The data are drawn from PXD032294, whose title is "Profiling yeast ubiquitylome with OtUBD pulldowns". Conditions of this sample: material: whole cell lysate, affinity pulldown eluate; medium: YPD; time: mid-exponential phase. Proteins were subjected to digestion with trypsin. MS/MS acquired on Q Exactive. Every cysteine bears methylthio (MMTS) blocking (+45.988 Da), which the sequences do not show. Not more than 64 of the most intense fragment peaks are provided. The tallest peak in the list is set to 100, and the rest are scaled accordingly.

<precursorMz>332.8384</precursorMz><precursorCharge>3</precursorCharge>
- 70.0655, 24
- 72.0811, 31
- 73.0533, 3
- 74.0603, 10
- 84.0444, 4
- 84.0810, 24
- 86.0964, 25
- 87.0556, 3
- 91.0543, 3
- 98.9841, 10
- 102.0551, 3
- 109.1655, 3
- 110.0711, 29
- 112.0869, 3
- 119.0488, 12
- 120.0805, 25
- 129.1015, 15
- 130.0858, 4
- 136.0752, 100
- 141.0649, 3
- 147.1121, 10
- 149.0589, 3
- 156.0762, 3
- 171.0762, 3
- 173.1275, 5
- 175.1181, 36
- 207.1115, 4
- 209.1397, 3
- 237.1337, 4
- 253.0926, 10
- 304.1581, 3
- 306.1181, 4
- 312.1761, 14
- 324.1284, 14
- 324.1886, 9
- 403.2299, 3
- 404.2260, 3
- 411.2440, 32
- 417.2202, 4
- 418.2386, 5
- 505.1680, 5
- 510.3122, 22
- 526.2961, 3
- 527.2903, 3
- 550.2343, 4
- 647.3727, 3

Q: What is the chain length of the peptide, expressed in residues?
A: It has 8 residues.

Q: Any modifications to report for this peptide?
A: No reportable modification.

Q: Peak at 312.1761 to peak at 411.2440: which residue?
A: It works out to 99.0679, which fits valine (V) (residue mass 99.0684).

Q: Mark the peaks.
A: 136.0752 immonium Y; 175.1181 y1; 411.2440 y3; 72.0811 immonium V; 110.0711 immonium H; 510.3122 y4; 312.1761 y2; 324.1284 int(ADH); 253.0926 int(DH); 324.1886 y5++; 237.1337 int(HV); 207.1115 a2; 417.2202 y7++; 647.3727 y5; 112.0869 immonium R-NH3; 209.1397 int(HV-CO)

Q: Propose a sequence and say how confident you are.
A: YADHVVHR 99%

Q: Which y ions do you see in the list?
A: y1, y2, y3, y4, y5 and y7.

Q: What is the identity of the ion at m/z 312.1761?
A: That peak, m/z 312.1761, is y2: the last 2 residues (HR), charge 1+.

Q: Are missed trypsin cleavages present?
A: No missed sites.